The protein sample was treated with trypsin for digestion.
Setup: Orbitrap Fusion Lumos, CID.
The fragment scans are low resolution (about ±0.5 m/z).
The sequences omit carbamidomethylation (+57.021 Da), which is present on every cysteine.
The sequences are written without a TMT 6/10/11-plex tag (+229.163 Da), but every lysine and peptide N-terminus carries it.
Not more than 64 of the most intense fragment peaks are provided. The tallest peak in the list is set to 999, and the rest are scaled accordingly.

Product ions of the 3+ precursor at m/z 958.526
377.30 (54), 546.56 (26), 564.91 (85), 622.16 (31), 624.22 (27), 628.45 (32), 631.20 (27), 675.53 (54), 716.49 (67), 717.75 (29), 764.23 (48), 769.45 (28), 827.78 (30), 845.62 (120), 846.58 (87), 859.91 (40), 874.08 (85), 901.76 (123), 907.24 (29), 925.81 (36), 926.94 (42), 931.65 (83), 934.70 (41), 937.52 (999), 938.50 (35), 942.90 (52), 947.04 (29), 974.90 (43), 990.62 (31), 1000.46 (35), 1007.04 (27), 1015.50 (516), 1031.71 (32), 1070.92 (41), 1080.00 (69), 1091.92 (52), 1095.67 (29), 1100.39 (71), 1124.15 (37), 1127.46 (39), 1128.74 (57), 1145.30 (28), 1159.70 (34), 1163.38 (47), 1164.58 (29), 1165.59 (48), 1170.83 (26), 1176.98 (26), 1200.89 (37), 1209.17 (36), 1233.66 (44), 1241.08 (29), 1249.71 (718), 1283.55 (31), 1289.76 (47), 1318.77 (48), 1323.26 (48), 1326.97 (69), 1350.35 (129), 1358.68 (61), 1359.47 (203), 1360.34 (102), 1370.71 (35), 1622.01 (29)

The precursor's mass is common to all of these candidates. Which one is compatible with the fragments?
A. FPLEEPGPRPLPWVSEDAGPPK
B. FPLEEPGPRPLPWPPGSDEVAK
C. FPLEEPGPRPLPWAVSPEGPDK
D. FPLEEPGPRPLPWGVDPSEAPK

Option B. Matches among the b and y ions: 14 for A, 18 for B, 13 for C and 15 for D.

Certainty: firm
Marked peaks: 377.30: b1, 546.56: y3, 564.91: y9²⁺, 675.53: y4, 716.49: b4, 845.62: b5, 934.70: y7, 1015.50: y17²⁺, 1031.71: y8, 1100.39: b18²⁺, 1128.74: y9, 1200.89: y20²⁺, 1622.01: y13